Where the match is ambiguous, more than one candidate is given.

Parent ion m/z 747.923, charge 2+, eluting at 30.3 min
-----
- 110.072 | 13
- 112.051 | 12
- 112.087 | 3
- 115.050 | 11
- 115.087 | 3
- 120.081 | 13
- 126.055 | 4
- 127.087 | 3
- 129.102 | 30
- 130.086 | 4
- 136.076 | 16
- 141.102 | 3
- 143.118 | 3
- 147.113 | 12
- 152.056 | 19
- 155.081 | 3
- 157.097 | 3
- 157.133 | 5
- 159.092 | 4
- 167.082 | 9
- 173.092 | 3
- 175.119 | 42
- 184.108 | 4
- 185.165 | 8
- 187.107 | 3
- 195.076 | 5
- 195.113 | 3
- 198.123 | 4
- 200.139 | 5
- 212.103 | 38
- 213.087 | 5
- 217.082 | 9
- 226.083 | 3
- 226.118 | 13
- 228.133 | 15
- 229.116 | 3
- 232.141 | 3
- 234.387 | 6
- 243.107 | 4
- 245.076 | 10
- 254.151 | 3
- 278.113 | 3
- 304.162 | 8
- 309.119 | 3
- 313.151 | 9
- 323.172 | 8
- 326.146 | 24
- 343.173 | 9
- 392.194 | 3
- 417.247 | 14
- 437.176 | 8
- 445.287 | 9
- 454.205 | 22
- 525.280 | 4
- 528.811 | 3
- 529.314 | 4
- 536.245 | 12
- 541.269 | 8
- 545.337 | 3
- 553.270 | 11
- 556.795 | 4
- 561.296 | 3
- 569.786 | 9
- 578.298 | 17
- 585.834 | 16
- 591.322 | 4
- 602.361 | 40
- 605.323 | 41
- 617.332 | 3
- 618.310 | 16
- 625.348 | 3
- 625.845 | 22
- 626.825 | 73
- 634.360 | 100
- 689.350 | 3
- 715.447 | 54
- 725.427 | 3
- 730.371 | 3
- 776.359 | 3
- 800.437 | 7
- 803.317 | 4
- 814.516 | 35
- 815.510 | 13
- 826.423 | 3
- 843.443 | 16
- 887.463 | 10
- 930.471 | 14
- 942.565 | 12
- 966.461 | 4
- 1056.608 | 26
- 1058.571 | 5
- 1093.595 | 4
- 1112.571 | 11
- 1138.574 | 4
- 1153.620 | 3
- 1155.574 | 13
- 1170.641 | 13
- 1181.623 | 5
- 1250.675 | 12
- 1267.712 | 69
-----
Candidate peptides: {"(carb)-AIPNNQVLGKIER": 0.99}
Molecular formula: C64H111N21O20 | Calculated mass: 1493.8314 Da | Backbone bonds with an ion: 12 of 12 | From protein: Endothelial differentiation-related factor 1 (EDF1, O60869) | Residues: 114-126 | Residues the ladder does not order: none
Matched peaks:
y1 +R	175.12
y2 +E	304.16
y3 +I	417.25
y4 +K	545.34
y5 +G	602.36
y6 +L	715.45
y7 +V	814.52
y8 +Q	942.57
y9 +N	1056.61
y9++	528.81
y10 +N	1170.64
y10++	585.83
y11 +P	1267.71
y11++	634.36
b1 +(carb)-A	115.05
b2 +I	228.13
b5 +PNN	553.27
y10-NH3	1153.62
y11-NH3	1250.68
y11-H2O++	625.35
y11-NH3++	625.85
b5-NH3	536.25
a2	200.14
a5	525.28
int. PN-CO	184.11
int. PN	212.10
int. NQ	243.11
int. PNN	326.15
int. PNNQ	454.21
R-NH3 immonium	112.09

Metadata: Species sampled: Homo sapiens. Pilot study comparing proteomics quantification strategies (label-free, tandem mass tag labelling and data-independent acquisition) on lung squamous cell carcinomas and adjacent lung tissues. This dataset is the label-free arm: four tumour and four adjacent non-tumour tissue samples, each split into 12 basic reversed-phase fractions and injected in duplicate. Peptides were generated by digestion with trypsin. How were the ions fragmented? By HCD.